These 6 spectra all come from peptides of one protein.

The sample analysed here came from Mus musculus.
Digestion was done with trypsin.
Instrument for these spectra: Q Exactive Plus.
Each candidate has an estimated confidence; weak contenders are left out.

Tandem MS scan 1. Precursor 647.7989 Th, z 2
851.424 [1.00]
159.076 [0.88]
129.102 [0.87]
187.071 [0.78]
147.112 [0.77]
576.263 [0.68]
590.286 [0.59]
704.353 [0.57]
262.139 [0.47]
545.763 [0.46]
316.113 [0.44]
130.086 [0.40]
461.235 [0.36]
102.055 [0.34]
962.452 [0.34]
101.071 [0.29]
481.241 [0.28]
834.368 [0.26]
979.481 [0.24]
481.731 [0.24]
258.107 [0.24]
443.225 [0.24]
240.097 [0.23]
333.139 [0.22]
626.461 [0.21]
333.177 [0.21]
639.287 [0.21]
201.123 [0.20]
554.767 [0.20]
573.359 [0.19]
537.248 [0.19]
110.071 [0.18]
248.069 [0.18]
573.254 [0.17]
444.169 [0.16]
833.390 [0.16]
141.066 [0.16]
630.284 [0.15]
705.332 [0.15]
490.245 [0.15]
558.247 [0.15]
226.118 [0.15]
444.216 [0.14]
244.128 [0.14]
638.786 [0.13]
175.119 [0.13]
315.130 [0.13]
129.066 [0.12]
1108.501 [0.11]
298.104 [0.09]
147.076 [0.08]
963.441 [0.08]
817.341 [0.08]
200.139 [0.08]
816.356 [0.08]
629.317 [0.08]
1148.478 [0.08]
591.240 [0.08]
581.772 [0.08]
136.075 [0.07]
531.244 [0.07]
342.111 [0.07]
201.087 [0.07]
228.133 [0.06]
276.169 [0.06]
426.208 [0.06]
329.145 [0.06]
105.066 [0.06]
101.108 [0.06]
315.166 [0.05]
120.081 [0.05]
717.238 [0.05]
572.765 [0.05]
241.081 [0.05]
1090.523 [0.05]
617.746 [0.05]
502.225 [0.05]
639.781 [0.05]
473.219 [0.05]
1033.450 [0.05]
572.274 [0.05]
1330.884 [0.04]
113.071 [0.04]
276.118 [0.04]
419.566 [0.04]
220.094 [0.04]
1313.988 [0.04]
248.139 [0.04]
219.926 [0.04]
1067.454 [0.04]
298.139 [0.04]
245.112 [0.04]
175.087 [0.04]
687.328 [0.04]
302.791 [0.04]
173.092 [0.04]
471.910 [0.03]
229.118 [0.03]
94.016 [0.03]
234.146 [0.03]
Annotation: y1 +K 147.112, y2 +D 262.139, y3 +A 333.177, y4 +Q 461.235, y5 +D 576.263, y6 +K 704.353, y7 +F 851.424, y8 +Q 979.481, y8++ 490.245, y9++ +E 554.767, y10++ +A 590.286, b2 +N[Deamidated]A 187.071, b3 +E 316.113, b4 +Q 444.169, b5 +F 591.240, b7 +KD 834.368, b9 +QA 1033.450, b10 +D 1148.478, y1-H2O 129.102, y1-NH3 130.086, y2-H2O 244.128, y2-NH3 245.112, y3-H2O 315.166, y4-H2O 443.225, y5-H2O 558.247, y6-NH3 687.328, y8-NH3 962.452, y8-H2O++ 481.241, y8-NH3++ 481.731, y9-H2O 1090.523, y9-H2O++ 545.763, y10-NH3++ 581.772, b3-H2O 298.104, b7-H2O 816.356, b7-NH3 817.341, a2 159.076, p-H2O++ 638.786, p-NH3++ 639.287, int. AE-CO 173.092, int. AE 201.087, int. EQ-H2O 240.097, int. EQ 258.107, int. FK 276.169, int. DQA 315.130, int. AEQ 329.145, imm. Q 101.071, imm. K 101.108, imm. E 102.055, imm. F 120.081
Candidate peptides:
  N[Deamidated]AEQFKDQADK	very high, 99%

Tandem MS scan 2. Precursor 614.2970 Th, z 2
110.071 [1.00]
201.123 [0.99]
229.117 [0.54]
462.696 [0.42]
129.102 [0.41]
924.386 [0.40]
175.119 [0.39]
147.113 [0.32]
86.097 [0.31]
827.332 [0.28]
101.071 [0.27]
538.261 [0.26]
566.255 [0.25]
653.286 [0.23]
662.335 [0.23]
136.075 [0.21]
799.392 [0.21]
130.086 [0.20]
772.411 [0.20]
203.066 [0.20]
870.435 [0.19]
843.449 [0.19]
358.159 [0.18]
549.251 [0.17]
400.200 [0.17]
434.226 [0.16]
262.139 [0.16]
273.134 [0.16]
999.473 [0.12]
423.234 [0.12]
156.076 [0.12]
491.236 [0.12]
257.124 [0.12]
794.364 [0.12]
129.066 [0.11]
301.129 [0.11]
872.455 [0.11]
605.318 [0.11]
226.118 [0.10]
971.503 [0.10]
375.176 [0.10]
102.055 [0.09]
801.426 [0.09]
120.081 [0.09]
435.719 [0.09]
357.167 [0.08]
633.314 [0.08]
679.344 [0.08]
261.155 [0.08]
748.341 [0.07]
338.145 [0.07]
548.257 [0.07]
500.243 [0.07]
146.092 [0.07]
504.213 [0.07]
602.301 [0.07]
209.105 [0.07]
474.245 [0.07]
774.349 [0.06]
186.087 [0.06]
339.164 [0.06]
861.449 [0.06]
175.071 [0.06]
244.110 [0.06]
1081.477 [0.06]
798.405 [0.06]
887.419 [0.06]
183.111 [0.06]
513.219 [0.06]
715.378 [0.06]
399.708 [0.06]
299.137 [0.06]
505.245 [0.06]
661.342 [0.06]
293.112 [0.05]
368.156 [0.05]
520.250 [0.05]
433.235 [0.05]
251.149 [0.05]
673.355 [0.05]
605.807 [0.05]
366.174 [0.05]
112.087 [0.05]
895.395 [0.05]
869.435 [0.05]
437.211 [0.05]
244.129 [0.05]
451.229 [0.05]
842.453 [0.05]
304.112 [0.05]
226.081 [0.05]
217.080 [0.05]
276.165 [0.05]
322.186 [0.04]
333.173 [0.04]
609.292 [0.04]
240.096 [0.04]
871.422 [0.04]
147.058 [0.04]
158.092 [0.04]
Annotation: y1 +K 147.113, y2 +N[Deamidated] 262.139, y3 +A 333.173, y4 +T 434.226, y5 +D 549.251, y6 +I 662.335, y7 +H 799.392, y7++ 400.200, y8 +A 870.435, y8++ 435.719, y9 +E 999.473, y9++ 500.243, b2 +DL 229.117, b3 +E 358.159, b5 +AH 566.255, b6 +I 679.344, b7 +D 794.364, b10 +TAN[Deamidated] 1081.477, y1-H2O 129.102, y1-NH3 130.086, y2-H2O 244.129, y9-H2O++ 491.236, a2 201.123, a5 538.261, int. AH 209.105, int. DT 217.080, int. HI 251.149, int. AHI 322.186, int. EAH 338.145, int. HID 366.174, int. AHID 437.211, int. LEAH 451.229, imm. L/I 86.097, imm. E 102.055, imm. H 110.071
Candidate peptides:
  DLEAHIDTAN[Deamidated]K	very high, 98%

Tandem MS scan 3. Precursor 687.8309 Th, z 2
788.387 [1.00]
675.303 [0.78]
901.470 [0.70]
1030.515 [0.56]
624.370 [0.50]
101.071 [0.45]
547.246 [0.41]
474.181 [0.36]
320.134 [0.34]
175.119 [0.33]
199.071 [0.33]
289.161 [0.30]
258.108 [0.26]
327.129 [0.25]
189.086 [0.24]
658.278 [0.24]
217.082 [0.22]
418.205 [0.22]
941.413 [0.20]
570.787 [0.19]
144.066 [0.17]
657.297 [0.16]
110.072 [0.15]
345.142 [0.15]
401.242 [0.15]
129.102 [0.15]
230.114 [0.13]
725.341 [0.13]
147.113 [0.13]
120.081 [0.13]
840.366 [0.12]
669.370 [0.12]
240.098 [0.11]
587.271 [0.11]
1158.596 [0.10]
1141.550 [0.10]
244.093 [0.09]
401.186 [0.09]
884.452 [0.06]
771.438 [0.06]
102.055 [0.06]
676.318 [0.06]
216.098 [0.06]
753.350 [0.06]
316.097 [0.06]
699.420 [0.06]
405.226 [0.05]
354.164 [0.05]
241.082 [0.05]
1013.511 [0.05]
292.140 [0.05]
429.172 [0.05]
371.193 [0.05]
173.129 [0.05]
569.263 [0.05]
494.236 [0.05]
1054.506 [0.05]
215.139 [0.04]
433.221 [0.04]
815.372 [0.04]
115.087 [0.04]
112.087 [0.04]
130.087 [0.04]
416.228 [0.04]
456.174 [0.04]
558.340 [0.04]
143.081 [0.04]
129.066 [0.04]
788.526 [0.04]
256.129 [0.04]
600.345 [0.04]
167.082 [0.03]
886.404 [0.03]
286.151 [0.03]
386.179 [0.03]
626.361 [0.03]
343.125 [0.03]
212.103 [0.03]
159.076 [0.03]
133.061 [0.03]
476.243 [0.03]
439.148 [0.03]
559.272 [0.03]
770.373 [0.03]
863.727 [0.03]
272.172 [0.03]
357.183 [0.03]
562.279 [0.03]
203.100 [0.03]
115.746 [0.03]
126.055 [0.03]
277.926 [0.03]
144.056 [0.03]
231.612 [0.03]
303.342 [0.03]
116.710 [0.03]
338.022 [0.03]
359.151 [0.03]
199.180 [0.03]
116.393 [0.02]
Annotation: y1 +R 175.119, y2 +N 289.161, y3 +E 418.205, y4 +E 547.246, y5 +Q 675.303, y6 +L 788.387, y7 +L 901.470, y8 +E 1030.515, b2 +DT 217.082, b3 +Q 345.142, b4 +E 474.181, b5 +L 587.271, y5-H2O 657.297, y5-NH3 658.278, y6-H2O 770.373, y6-NH3++ 386.179, y7-NH3 884.452, y9-NH3 1141.550, y9-H2O++ 570.787, b2-H2O 199.071, b3-H2O 327.129, b4-H2O 456.174, b5-H2O 569.263, a2 189.086, a5 559.272, int. TQ-H2O 212.103, int. EN-CO 216.098, int. TQ 230.114, int. QE-H2O 240.098, int. EN 244.093, int. QE 258.108, int. QEL 371.193, imm. Q 101.071, imm. E 102.055, imm. R-NH3 112.087
Candidate peptides:
  DTQELLQEENR	very high, 99%

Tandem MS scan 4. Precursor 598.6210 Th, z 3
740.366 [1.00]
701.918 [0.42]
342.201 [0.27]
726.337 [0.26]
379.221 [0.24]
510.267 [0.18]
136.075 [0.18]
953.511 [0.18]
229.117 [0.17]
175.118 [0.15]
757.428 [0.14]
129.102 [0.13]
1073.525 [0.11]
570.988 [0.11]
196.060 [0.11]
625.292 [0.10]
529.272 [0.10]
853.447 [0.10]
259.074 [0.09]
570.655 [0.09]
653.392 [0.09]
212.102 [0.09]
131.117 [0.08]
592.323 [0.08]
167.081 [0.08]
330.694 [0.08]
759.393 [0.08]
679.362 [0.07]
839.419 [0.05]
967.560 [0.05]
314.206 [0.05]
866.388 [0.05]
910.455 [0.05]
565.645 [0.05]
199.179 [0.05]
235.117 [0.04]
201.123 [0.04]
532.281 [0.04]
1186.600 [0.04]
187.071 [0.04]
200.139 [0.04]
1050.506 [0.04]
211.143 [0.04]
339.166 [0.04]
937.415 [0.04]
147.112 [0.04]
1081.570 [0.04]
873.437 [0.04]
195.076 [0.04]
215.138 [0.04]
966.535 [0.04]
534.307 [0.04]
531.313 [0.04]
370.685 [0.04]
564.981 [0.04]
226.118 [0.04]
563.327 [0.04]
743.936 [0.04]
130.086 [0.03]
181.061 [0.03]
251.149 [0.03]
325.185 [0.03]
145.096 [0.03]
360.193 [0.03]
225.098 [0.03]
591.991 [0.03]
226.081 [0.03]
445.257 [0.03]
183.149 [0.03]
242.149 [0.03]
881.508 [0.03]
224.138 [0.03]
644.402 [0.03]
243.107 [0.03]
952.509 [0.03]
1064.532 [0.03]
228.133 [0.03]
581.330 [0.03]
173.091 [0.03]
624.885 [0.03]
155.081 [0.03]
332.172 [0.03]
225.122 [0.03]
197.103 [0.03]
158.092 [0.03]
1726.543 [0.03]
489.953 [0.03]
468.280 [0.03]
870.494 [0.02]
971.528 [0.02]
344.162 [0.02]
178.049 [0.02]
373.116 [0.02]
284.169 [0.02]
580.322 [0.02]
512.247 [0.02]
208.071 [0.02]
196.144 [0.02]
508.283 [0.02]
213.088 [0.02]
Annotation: y1 +R 175.118, y4 +TAY 510.267, y5 +D 625.292, y6 +T 726.337, y7 +I 839.419, y8 +A 910.455, y9 +Y 1073.525, y10 +I 1186.600, y13++ +PPH 759.393, y1-NH3 158.092, b2-CH4SO 213.088, b2-H2O 259.074, b7-H2O 866.388, b8-H2O 937.415, b9-H2O 1050.506, int. PPH 332.172, int. PPHI 445.257, imm. Y 136.075
Candidate peptides:
  EM[Oxidation]PPHIYAITDTAYR	very high, 99%

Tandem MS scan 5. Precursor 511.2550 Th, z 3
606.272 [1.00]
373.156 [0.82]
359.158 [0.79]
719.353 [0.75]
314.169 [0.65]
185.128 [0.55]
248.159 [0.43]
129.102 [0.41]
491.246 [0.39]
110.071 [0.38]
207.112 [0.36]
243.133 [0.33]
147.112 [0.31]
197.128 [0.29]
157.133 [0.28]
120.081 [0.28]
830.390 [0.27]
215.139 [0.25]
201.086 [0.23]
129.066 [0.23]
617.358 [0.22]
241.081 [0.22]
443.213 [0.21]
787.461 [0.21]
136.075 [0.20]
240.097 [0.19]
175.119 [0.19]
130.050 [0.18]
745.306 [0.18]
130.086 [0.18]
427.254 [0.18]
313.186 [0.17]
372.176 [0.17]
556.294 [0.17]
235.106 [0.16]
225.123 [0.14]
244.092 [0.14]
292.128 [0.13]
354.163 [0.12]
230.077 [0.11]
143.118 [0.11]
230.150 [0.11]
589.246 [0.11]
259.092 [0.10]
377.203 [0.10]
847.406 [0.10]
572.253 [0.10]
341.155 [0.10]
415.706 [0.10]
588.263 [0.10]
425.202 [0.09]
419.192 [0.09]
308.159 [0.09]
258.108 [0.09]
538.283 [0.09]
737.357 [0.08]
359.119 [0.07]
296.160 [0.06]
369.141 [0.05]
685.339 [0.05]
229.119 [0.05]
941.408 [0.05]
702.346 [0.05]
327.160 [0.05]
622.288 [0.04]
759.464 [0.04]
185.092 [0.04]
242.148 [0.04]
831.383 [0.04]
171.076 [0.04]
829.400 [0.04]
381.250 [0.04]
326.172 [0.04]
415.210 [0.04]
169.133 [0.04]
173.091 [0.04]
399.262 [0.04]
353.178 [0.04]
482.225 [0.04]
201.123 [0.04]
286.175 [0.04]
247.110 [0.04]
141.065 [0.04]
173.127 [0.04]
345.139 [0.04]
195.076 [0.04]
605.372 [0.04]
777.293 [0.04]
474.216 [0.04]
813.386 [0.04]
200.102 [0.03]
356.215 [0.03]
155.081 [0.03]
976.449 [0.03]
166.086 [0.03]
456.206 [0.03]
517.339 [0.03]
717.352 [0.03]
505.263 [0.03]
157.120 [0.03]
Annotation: y1 +K 147.112, y2 +T 248.159, y3 +E 377.203, y4 +N 491.246, y5 +D 606.272, y6 +L 719.353, y7 +Q 847.406, y8 +E 976.449, b2 +IA 185.128, b3 +Q[Deamidated] 314.169, b4 +L 427.254, b5 +E 556.294, b6 +E 685.339, b7 +Q 813.386, y1-H2O 129.102, y1-NH3 130.086, y2-H2O 230.150, y4-NH3 474.216, y5-H2O 588.263, y5-NH3 589.246, y7-H2O 829.400, y7-NH3 830.390, y7-H2O++ 415.210, b3-H2O 296.160, b5-H2O 538.283, a2 157.133, a3 286.175, int. NET 345.139, int. Q[Deamidated]LE-H2O 354.163, int. DNE 359.119, int. Q[Deamidated]LE 372.176, int. AQ[Deamidated]LE 443.213
Candidate peptides:
  IAQ[Deamidated]LEEQLDNETK	very high, 98%

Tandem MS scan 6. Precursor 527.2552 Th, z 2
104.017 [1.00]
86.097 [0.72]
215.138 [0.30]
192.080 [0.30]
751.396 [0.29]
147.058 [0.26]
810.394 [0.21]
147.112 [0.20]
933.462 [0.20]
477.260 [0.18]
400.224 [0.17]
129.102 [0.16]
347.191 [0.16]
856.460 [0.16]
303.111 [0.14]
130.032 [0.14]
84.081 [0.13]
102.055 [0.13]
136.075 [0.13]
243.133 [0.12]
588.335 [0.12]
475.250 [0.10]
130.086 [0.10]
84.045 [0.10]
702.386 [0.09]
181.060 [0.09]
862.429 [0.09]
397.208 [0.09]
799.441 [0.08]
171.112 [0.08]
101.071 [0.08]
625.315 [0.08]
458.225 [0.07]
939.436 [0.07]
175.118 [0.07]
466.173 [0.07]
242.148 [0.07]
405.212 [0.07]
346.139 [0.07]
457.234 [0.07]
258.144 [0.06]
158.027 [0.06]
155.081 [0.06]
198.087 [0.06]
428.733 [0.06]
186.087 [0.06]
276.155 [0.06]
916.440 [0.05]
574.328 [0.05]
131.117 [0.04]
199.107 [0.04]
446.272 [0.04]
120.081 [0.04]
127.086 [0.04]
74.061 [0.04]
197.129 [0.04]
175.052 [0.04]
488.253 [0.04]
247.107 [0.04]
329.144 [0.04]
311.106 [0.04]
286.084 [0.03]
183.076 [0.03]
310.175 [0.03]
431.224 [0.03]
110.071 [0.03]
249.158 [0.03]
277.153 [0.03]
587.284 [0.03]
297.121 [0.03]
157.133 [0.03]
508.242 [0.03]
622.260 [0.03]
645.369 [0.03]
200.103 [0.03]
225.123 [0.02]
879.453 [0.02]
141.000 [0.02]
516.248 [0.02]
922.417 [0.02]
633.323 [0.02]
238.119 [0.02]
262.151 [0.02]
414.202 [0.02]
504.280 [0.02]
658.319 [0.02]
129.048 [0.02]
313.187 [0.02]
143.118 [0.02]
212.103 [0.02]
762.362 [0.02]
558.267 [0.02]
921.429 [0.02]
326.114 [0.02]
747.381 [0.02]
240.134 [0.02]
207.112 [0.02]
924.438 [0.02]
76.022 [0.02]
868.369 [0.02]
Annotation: y1 +K 147.112, y2 +E 276.155, y3 +A 347.191, y4 +Q 475.250, y5 +L 588.335, y6 +Y 751.396, y7 +Q 879.453, b2 +C[Propionamide]Q 303.111, b3 +Y 466.173, y1-H2O 129.102, y1-NH3 130.086, y2-H2O 258.144, y4-H2O 457.234, y4-NH3 458.225, y7-NH3 862.429, y7-H2O++ 431.224, b2-NH3 286.084, a1 147.058, int. LQA 313.187, int. QAE 329.144, int. QYL 405.212, imm. E-H2O 84.045, imm. K-NH3 84.081, imm. L/I 86.097, imm. Q 101.071, imm. E 102.055, imm. Y 136.075
Candidate peptides:
  C[Propionamide]QYLQAEK	high, 90%

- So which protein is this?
  Myosin-9 (Myh9, Q8VDD5).